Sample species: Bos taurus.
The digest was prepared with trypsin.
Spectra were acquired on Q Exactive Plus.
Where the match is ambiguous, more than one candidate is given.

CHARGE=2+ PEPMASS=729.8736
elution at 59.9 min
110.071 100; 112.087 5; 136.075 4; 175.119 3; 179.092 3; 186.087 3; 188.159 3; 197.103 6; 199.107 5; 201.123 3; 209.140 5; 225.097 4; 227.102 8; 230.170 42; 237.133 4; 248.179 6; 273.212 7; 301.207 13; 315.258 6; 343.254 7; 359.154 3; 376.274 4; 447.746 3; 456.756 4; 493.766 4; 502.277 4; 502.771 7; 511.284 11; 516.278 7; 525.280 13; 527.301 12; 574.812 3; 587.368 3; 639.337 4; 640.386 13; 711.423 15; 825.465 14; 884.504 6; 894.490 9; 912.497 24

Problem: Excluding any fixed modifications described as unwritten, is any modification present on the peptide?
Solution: Yes. To report: a TMT 6/10/11-plex tag on the N-terminus.

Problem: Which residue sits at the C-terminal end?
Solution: Y, tyrosine.

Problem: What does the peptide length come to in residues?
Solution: 11 residues.

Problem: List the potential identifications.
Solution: (+229.16)-APEIANSHVEY
Conf.: 99%

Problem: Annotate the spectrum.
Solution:
immonium H	110.071
immonium Y	136.075
internal AN	186.087
internal SH-28	197.103
internal PE-28	199.107
internal HV-28	209.140
internal SH	225.097
internal PE	227.102
intact tag	230.170
internal HV	237.133
a1	273.212
b1	301.207
b8-18^2+	516.278
b8^2+	525.280
b3	527.301
b9^2+	574.812
b10^2+	639.337
b4	640.386
b5	711.423
b6	825.465
a7	884.504
b7-18	894.490
b7	912.497